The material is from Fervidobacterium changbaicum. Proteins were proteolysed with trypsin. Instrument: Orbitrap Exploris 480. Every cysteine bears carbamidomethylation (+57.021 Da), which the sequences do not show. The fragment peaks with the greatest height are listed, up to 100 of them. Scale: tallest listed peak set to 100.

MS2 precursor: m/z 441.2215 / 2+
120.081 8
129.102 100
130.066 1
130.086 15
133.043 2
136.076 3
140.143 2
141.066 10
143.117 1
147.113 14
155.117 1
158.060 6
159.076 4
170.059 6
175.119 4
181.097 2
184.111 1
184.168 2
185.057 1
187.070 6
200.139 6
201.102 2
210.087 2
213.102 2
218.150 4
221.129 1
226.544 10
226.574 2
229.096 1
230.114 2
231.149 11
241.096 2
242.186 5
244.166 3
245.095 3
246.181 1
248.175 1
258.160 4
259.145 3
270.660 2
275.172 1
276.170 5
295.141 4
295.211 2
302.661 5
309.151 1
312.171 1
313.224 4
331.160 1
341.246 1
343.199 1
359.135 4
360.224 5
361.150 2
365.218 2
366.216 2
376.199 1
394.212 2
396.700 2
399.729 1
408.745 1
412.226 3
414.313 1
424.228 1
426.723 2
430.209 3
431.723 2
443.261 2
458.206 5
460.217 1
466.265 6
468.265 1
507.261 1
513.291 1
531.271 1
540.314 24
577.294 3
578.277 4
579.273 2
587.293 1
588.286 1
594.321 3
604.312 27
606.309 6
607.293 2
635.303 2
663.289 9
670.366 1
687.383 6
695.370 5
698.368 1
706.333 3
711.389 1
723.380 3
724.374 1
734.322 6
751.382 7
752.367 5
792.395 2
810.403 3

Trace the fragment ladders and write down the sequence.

At charge 2+, a precursor m/z of 441.2215 gives a neutral mass of 880.428 Da.

y fragments, read from the C-terminus, starting with one water and one proton (19.018):
y1 147.113: +128.095 = K
y2 218.150: +71.037 = A
y3 365.218: +147.068 = F
y4 466.265: +101.047 = T
y5 594.321: +128.056 = Q
y6 695.370: +101.049 = T
y7 810.403: +115.033 = D
Step from the last y ion to MH+: 71.03 = A

The peptide that matches is ADTQTFAK, with a calculated mass of 880.429 Da.

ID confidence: 0.99
Assignments: 147.113: y1; 218.150: y2; 365.218: y3; 466.265: y4; 594.321: y5; 695.370: y6; 810.403: y7; 187.070: b2; 129.102: y1-H2O; 130.086: y1-NH3; 200.139: y2-H2O; 577.294: y5-NH3; 792.395: y7-H2O; 396.700: y7-H2O++; 159.076: a2; 120.081: imm. F
Likely co-fragmented peptide: KFPM(+15.99)NVK (2+, m/z 440.24): 246.181: y2; 276.170: b2; 360.224: y3; 507.261: y4; 604.312: y5; 751.382: y6